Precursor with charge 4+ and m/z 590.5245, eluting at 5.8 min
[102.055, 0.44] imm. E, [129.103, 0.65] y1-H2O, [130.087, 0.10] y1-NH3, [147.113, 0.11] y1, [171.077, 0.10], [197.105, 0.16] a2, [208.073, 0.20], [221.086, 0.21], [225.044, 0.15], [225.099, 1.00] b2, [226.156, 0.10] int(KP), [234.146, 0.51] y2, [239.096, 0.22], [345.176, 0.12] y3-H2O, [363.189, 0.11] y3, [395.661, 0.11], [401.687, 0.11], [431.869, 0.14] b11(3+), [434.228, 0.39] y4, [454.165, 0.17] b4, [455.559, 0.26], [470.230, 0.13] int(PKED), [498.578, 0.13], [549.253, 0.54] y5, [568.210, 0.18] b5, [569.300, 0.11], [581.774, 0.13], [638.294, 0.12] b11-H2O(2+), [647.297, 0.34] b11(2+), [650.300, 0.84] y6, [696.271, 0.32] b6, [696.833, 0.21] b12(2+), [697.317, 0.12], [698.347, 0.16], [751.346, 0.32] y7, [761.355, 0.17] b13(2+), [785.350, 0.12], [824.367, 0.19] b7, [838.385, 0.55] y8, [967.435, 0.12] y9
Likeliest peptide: SHNDNQKPKEDVESTTDAESK, probability 99%
Mods: none | Chemical formula: C94H151N29O42 | Theoretical neutral mass: 2358.0571 Da | Precursor error: +5.0 ppm | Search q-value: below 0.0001 | Protein: Large ribosomal subunit protein uL10m (MRPL11, P36521) | Protein positions: 226-246 | Residues the ladder does not order: S1-H2, N3-D4, P8-D11

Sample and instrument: The sample was obtained from Saccharomyces cerevisiae. Sample details: material: mitochondria; genotype: wild type; method: Orbitrap Exploris 480, DDA positive mode. The protease here was trypsin. The experiment used HCD for fragmentation.